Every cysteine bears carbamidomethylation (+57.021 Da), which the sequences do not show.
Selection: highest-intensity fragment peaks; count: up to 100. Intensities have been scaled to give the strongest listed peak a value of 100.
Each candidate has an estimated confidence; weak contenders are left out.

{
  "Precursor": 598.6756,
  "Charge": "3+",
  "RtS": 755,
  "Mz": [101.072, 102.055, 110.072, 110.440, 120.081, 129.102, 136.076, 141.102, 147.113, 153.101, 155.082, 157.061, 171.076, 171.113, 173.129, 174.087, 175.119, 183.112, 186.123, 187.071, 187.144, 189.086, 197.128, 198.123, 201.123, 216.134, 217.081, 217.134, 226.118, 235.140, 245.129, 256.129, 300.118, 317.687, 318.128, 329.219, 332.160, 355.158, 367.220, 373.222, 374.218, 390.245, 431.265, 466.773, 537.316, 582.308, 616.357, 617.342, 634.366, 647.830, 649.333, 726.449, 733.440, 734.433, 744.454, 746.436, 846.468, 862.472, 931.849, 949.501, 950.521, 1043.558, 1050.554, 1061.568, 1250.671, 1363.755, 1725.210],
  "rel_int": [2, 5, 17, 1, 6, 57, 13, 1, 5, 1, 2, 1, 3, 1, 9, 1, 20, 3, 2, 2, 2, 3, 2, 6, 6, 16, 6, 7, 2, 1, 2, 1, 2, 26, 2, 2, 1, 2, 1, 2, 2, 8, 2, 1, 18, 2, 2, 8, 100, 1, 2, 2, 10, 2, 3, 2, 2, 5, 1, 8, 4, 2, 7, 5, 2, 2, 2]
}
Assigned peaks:
| m/z | ion |
|---|---|
| 102.055 | Imm-E |
| 120.081 | Imm-F |
| 171.076 | TS-H2O internal |
| 173.129 | TV-CO internal |
| 175.119 | y(1) |
| 183.112 | TV-H2O internal |
| 189.086 | TS internal |
| 197.128 | VP internal |
| 198.123 | b(2)-H2O |
| 201.123 | TV internal |
| 216.134 | b(2) |
| 217.081 | SE internal |
| 217.134 | PF-CO internal |
| 245.129 | PF internal |
| 300.118 | TSE-H2O internal |
| 317.687 | y(5)++ |
| 318.128 | TSE internal |
| 329.219 | SKI internal |
| 332.160 | PFS internal |
| 367.220 | y(6)++ |
| 373.222 | y(3)-NH3 |
| 390.245 | y(3) |
| 431.265 | b(4) |
| 466.773 | b(9)++ |
| 537.316 | y(4) |
| 616.357 | y(5)-H2O |
| 617.342 | y(5)-NH3 |
| 634.366 | y(5) |
| 726.449 | b(7)-H2O |
| 733.440 | y(6) |
| 744.454 | b(7) |
| 746.436 | y(13)++ |
| 862.472 | y(7) |
| 949.501 | y(8) |
| 1050.554 | y(9) |
| 1250.671 | y(11) |
| 1363.755 | y(12) |
Peptide: SKSKITVTSEVPFSKR, 0.98
Formula: C79H136N22O25
Theoretical neutral mass: 1793.0047 Da
Protein match: Large ribosomal subunit protein eL22 (RPL22, P35268)
Protein's organism: Homo sapiens
Precursor neutral mass: 1793.005 Da
Order not shown by the fragments: S1-K2, T6-V7, S14-K15

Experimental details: The biological material was derived from Homo sapiens. The sample: material: primary fibroblasts; treatment: untreated control; extract: nuclear protein fraction; method: LC-MS/MS Q Exactive, data-dependent, label-free. The peptides result from digestion with trypsin. The method of fragmentation was HCD.